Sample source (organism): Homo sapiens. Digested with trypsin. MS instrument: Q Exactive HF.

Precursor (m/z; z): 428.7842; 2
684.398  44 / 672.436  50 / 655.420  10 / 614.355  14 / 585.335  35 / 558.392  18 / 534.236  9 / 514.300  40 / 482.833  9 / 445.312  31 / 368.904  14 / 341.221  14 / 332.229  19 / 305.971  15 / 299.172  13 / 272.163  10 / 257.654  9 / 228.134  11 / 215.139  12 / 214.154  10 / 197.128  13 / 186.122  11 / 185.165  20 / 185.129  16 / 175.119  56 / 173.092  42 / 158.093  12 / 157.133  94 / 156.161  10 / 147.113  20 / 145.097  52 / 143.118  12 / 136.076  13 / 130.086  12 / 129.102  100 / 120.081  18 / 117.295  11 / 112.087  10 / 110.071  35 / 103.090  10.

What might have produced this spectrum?
ALNLIGKK
Confidence: 99%
Alternative assignments: none

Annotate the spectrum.
129.102 y1-H2O, 157.133 a2, 672.436 y6, 445.312 y4, 147.113 y1, 332.229 y3, 558.392 y5, 185.129 b2, 341.221 int. LNL, 299.172 b3, 130.086 y1-NH3, 655.420 y6-NH3